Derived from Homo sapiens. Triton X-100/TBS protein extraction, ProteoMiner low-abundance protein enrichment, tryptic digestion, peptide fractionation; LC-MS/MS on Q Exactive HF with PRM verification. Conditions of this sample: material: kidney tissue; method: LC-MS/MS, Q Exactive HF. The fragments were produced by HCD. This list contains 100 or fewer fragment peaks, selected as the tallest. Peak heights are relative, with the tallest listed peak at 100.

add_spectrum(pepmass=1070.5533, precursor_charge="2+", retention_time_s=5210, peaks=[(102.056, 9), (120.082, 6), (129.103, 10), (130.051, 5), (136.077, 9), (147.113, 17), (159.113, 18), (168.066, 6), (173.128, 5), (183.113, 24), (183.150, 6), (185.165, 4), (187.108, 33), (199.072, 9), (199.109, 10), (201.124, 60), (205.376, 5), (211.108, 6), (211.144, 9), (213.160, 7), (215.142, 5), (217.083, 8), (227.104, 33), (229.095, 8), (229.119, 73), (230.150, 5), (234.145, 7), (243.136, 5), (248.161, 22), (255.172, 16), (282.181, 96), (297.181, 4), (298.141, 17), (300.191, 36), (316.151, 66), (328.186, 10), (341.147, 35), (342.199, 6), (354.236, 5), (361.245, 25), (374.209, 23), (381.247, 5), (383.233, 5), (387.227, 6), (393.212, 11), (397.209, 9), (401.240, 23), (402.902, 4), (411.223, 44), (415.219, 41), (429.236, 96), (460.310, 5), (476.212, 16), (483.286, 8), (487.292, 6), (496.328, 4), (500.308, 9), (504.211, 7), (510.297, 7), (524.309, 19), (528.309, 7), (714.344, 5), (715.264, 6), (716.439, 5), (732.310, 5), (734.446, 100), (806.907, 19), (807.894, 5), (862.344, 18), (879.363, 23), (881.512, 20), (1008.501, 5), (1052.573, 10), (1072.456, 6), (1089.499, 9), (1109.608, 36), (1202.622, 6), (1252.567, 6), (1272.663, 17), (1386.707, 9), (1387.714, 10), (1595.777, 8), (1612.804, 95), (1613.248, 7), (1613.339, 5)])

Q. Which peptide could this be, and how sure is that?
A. {"LSVEVPENYGGNFPLYLTK": "99%"}

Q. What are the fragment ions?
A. 102.06: imm E; 120.08: imm F; 129.10: y1-H2O; 136.08: imm Y; 147.11: y1; 159.11: int(SV-CO); 173.13: a2; 183.11: b2-H2O; 183.15: int(PL-CO); 187.11: int(SV); 199.11: int(PE-CO); 201.12: b2; 211.11: int(VE-H2O); 211.14: int(PL); 215.14: int(LT); 227.10: int(PE); 229.10: int(GGN); 229.12: int(VE); 230.15: y2-H2O; 248.16: y2; 282.18: b3-H2O; 298.14: int(SVE-H2O); 300.19: b3; 316.15: int(SVE); 328.19: int(VEV); 341.15: int(PEN); 361.25: y3; 374.21: int(PLY); 401.24: a4; 411.22: b4-H2O; 415.22: int(SVEV); 429.24: b4; 487.29: int(PLYL); 500.31: a5; 504.21: int(PENY); 510.30: b5-H2O; 524.31: y4; 528.31: b5; 716.44: y6-H2O; 734.45: y6; 806.91: y14++; 881.51: y7; 1052.57: y9; 1109.61: y10; 1272.66: y11; 1386.71: y12; 1387.71: y12 isotope; 1595.78: y14-NH3; 1612.80: y14